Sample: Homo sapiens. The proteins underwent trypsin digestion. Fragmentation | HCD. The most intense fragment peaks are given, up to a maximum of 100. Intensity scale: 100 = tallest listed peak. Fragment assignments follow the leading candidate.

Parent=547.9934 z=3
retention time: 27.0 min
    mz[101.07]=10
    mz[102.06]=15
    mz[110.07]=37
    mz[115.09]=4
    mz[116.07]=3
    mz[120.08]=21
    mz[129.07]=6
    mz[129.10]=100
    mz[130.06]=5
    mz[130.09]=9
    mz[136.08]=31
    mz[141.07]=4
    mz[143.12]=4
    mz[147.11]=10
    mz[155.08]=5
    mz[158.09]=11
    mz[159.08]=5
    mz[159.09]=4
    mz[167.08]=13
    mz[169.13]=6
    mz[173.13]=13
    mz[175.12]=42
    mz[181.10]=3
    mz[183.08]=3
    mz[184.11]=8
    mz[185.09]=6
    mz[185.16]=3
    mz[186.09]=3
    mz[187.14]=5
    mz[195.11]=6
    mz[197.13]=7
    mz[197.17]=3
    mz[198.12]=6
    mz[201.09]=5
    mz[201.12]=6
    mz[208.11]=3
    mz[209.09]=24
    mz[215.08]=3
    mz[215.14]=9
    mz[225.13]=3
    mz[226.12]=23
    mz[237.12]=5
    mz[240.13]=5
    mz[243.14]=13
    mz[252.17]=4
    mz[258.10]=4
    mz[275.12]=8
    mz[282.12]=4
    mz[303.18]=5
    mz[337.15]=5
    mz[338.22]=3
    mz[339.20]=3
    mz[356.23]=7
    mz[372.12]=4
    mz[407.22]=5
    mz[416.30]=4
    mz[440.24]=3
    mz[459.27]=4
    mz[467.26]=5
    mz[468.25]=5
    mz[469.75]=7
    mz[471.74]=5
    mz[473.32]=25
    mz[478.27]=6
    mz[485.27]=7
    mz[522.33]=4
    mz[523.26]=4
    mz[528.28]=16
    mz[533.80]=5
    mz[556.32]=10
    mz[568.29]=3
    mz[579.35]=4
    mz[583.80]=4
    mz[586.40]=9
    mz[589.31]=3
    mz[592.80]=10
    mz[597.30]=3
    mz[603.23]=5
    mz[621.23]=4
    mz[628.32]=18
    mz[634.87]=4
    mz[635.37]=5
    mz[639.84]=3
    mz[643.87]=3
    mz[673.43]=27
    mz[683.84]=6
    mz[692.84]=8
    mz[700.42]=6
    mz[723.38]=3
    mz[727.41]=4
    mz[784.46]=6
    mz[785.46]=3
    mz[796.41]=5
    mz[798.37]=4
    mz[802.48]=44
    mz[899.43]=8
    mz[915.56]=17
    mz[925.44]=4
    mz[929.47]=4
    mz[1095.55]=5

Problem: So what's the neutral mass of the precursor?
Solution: 1640.958 Da, from (m/z − 1.00728) × 3.

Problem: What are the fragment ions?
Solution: y7 802.48, y1 175.12, y6 673.43, y4 473.32, b2-17 226.12, y8 915.56, immonium E 102.06, b2 243.14, y1-17 158.09, y5 586.40, b4 485.27, b3 356.23, y7-18 784.46, y12^2 700.42, y11-17^2 635.37, b4-18 467.26, b4-17 468.25, b6 727.41, y11-18^2 634.87, y3 416.30, y9^2 522.33, y10^2 579.35, b2-18 225.13, b3-18 338.22, y7-17 785.46, y11^2 643.87, b3-17 339.20

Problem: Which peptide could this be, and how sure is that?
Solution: NKIENKIESIGLKR
Confidence: very high, 99%
Not ruled out: -